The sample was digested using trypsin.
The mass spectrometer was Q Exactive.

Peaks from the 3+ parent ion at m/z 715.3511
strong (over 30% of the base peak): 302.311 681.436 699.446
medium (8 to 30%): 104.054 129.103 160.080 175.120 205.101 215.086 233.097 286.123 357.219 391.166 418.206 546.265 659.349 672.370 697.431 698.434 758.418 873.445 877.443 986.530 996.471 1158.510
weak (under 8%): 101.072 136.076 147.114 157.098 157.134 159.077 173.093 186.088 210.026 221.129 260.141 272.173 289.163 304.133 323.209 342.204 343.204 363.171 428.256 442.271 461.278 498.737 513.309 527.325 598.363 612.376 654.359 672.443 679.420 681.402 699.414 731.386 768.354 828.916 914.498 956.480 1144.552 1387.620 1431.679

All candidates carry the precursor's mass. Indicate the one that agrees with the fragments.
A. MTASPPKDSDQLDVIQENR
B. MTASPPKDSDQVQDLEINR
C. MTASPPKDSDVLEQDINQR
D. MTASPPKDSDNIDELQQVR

Best fit: A

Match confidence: 99%
Fragment annotation: 101.07 [immonium Q]; 104.05 [immonium M]; 175.12 [y1]; 205.10 [a2]; 215.09 [b2-H2O]; 233.10 [b2]; 286.12 [b3-H2O]; 289.16 [y2]; 304.13 [b3]; 323.21 [int PPK]; 363.17 [a4]; 391.17 [b4]; 418.21 [y3]; 546.27 [y4]; 659.35 [y5]; 758.42 [y6]; 828.92 [y14(2+)]; 873.45 [y7]; 877.44 [y15(2+)]; 956.48 [y17(2+)]; 986.53 [y8]; 1158.51 [b11]; 1431.68 [y12]